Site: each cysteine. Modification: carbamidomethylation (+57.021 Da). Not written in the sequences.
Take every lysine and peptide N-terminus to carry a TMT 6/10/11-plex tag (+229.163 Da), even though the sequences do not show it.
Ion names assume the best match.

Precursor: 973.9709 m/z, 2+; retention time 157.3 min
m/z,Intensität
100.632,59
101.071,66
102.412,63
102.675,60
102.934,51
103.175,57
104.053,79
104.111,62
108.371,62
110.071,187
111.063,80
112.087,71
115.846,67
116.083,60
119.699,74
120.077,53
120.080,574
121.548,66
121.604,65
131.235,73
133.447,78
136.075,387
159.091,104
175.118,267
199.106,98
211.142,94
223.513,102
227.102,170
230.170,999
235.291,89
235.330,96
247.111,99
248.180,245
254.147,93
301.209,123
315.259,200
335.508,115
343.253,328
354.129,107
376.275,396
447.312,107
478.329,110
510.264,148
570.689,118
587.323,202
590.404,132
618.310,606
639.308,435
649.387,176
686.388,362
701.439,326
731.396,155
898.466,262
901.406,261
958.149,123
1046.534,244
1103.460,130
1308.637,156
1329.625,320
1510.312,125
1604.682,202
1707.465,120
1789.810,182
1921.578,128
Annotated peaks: 112.087 immonium R-NH3 | 120.080 immonium F | 175.118 y1 | 230.170 tag ion | 315.259 a1 | 343.253 b1 | 510.264 y4 | 618.310 b3 | 639.308 y5 | 731.396 b4 | 901.406 y7 | 1046.534 b7 | 1103.460 y9 | 1308.637 b9 | 1329.625 y11 | 1604.682 y13
Proposed peptide: ICDLLSDFDEFSTR
ID confidence: 99%
Modifications: only the fixed ones | Elemental formula: C82[13C]4H132N19[15N]O29S | Backbone bonds with an ion: 8 of 13 | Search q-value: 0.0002 | Observed mass: 1945.927 Da

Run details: The sample comes from Felis catus. Sample conditions: material: kidney cortex. The peptides result from digestion with trypsin. Acquisition instrument: Orbitrap Fusion Lumos.